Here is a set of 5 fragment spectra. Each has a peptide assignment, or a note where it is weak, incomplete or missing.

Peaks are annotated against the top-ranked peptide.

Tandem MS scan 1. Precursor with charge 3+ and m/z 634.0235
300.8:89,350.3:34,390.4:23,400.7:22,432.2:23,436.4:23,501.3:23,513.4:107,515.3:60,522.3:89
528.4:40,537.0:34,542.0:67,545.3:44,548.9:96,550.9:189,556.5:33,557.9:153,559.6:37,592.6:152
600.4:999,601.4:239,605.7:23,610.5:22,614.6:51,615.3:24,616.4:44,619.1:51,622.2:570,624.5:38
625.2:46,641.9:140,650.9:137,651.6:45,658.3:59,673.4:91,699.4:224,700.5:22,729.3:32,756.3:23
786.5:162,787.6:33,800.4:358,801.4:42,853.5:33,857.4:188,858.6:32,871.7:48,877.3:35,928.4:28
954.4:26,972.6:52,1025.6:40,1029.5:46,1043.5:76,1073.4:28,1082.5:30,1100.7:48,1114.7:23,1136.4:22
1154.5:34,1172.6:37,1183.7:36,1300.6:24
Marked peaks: none made
Best candidate: none found

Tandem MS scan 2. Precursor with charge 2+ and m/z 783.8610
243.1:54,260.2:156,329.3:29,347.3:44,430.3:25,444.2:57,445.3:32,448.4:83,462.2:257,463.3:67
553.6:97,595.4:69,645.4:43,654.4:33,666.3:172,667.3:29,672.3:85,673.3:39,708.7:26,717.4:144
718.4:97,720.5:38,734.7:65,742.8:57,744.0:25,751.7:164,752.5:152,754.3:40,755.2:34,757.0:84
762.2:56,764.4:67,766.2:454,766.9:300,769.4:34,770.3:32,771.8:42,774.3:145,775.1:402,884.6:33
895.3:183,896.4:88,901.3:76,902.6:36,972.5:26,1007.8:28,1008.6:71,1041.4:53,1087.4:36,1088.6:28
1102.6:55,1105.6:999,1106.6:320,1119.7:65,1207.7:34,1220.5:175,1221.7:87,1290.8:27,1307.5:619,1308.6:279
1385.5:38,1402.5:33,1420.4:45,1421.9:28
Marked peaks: 260.2 = y2 +IK | 595.4 = y5 +M[+15.9949]ST | 666.3 = y6 +A | 895.3 = y8 +ND | 1008.6 = y9 +L | 1105.6 = y10 +P | 553.6 = y10²⁺ | 1220.5 = y11 +D | 347.3 = b3 +MQS | 462.2 = b4 +D | 672.3 = b6 +PL | 901.3 = b8 +ND | 972.5 = b9 +A | 430.3 = y4-H2O | 764.4 = y7-NH3 | 243.1 = b2-NH3 | 329.3 = b3-H2O | 444.2 = b4-H2O | 769.4 = b7-NH3 | 1402.5 = b13-H2O | 448.4 = y4 or y8²⁺ | 1307.5 = b12 or y12 | 775.1 = precursor-H2O²⁺ | 463.3 = b4 M+1 | 667.3 = y6 M+1 | 673.3 = b6 M+1 | 896.4 = y8 M+1 | 1106.6 = y10 M+1 | 1221.7 = y11 M+1
Best candidate: MQSDPLNDAM[+15.9949]STIK
Match confidence: secure, 99%
Molecular formula: C63H107N17O25S2
Cleavages seen: 7 of 13
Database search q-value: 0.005

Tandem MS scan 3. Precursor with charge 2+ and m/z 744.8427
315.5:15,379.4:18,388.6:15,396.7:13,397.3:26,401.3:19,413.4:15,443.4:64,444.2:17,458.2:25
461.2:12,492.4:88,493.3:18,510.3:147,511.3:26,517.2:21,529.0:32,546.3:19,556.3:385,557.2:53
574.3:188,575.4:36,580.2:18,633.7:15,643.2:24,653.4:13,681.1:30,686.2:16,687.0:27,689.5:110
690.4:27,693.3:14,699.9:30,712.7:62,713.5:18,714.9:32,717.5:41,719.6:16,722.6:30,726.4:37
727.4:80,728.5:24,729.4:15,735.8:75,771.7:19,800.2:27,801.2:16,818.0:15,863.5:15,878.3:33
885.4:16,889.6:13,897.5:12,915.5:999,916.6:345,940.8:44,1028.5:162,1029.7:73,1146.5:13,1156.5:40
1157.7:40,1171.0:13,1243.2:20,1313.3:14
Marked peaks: none made
Best candidate: no confident match

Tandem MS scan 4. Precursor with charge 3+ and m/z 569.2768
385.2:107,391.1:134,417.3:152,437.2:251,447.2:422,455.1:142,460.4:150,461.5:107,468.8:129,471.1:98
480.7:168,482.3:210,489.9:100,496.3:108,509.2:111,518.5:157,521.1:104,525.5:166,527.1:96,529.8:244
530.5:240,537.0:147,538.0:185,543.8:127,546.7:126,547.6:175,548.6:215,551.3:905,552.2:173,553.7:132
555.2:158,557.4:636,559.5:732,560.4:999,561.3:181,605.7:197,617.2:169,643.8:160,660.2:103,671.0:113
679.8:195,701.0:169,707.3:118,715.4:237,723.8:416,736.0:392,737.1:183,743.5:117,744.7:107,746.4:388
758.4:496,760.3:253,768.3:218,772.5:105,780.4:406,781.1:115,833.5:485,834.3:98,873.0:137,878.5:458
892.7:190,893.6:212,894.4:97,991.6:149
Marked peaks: 617.2 = y5 | 746.4 = y6 +E | 833.5 = y7 +S | 417.3 = y7²⁺ | 538.0 = y9²⁺ +QL | 760.3 = b7 | 437.2 = b8²⁺ +L | 480.7 = b9²⁺ +S | 723.8 = b13²⁺ | 780.4 = b14²⁺ +L | 385.2 = b4-NH3
Best candidate: TADNETQLSEDEILK
Match confidence: probable, 90%
Molecular formula: C70H116N18O31
Cleavages seen: 7 of 14
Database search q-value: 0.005

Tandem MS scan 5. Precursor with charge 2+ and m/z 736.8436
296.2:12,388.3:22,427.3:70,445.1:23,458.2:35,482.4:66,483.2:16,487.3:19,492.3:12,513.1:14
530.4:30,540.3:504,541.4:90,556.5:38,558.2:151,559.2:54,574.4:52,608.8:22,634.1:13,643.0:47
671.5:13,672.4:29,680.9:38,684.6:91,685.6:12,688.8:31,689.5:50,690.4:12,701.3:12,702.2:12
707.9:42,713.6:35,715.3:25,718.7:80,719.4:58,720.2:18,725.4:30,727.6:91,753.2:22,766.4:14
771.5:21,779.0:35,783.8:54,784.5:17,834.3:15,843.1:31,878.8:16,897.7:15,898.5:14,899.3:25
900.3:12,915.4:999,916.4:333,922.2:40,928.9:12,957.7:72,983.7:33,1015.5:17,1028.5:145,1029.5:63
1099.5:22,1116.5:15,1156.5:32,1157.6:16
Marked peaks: 388.3 = y4 | 574.4 = y6 +GE | 689.5 = y7 +N[+0.9840] | 915.4 = y9 +PE | 458.2 = y9²⁺ | 1028.5 = y10 +L | 1099.5 = y11 +A | 643.0 = y14²⁺ +GAG | 445.1 = b6 | 558.2 = b7 +L | 899.3 = b10 +PEN[+0.9840] | 672.4 = y7-NH3 | 427.3 = b6-H2O | 540.3 = b7-H2O | 530.4 = a7 | 727.6 = precursor-H2O²⁺ | 541.4 = b7-H2O M+1 | 559.2 = b7 M+1 | 690.4 = y7 M+1 | 900.3 = b10 M+1 | 916.4 = y9 M+1 | 1029.5 = y10 M+1
Best candidate: GMGAGALPEN[+0.9840]GEAAAR
Match confidence: secure, 99%
Molecular formula: C59H97N19O23S
Cleavages seen: 7 of 15

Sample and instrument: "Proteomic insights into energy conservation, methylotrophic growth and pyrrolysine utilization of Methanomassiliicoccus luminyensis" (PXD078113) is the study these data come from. Organism of origin: Methanomassiliicoccus luminyensis B10. The study compares the proteome of the hydrogen-dependent methylotrophic methanogen Methanomassiliicoccus luminyensis grown on different methyl substrates (methanol, methanol plus acetate, methanol plus trimethylamine, trimethylamine alone) in triplicate cultures. It examines methyltransferases, energy conservation complexes and pyrrolysine utilization, including amber codon readthrough. Protease for the digest: trypsin. The measurements used LTQ Orbitrap as the mass spectrometer and CID for fragmentation. MS2 resolution: low (0.5 m/z tolerance).